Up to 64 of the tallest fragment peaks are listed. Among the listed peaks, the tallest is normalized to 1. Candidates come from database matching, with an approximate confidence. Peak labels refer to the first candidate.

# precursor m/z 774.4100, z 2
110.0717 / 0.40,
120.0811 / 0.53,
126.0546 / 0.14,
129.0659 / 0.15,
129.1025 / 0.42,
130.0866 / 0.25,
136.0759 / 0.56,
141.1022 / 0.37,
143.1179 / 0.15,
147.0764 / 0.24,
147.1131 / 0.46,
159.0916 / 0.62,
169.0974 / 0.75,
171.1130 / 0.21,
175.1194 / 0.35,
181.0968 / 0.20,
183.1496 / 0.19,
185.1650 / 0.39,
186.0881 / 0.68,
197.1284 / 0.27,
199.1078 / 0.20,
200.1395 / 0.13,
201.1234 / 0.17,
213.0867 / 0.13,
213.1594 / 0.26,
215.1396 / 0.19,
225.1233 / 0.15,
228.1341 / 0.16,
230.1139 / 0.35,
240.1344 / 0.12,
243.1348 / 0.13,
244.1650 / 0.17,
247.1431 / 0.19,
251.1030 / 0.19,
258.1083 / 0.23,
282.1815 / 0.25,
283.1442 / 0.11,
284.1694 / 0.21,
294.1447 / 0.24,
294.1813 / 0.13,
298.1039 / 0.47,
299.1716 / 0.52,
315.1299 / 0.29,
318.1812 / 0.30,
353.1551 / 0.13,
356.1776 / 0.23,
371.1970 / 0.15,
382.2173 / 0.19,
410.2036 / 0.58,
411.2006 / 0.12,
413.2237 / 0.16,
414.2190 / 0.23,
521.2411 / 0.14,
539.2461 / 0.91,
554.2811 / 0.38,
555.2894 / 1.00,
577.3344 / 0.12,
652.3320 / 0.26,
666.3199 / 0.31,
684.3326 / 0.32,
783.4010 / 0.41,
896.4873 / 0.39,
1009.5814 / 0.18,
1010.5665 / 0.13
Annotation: y1 +K 147.1131, y2 +H 284.1694, y5 +PSS 555.2894, y6 +E 684.3326, y7 +V 783.4010, y8 +L 896.4873, b2 +[Gln->pyro-Glu]-QI 225.1233, b4 +GQ 410.2036, b5 +E 539.2461, b6 +L 652.3320, y1-H2O 129.1025, y1-NH3 130.0866, y6-H2O 666.3199, b5-H2O 521.2411, a2 197.1284, internal IGQ 299.1716, internal GQE 315.1299, immonium H 110.0717
Match: [Gln->pyro-Glu]-QIGQELLVEPSSHK
Est. probability: 0.99
Modified residues: cyclisation to pyroglutamate on the N-terminus | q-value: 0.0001 | Residues the ladder does not order: Q1-I2, G3-Q4, P10-S12

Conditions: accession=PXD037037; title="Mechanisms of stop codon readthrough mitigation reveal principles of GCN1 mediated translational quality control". Species in the dataset: Caenorhabditis elegans and Homo sapiens. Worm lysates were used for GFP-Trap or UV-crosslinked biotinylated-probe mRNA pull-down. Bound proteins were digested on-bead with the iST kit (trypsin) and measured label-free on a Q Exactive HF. The proteins were cleaved with trypsin. Note that the data were acquired on Q Exactive HF with HCD fragmentation.